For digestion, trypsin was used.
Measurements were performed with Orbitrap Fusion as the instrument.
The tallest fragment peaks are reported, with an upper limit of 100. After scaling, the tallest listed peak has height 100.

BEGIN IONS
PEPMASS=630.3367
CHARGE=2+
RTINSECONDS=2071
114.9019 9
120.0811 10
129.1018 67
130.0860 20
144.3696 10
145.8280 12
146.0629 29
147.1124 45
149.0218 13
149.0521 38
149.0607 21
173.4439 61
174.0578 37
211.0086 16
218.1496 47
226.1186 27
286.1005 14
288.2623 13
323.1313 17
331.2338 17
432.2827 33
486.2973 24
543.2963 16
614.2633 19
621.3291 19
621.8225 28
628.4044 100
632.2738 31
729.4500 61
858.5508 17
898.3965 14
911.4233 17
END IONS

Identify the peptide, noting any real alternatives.
(+42.01)-MDNKTPVTLAK 0.99

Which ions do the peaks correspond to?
{"y1-H2O": 129.10, "y1-NH3": 130.09, "a1": 146.06, "y1": 147.11, "b1": 174.06, "y2": 218.15, "y3": 331.23, "y4": 432.28, "y9^2+": 486.30, "b5-H2O": 614.26, "precursor-H2O^2+": 621.33, "precursor-NH3^2+": 621.82, "y6": 628.40, "b5": 632.27, "y7": 729.45, "b8-H2O": 911.42}

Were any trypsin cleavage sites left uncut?
1, after K4.

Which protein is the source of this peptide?
Small ribosomal subunit protein eS28A (RPS28A, Q3E7X9), residues 1 to 11.

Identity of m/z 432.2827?
The ion at m/z 432.2827 is y4, corresponding to the last 4 residues (TLAK), charge 1+.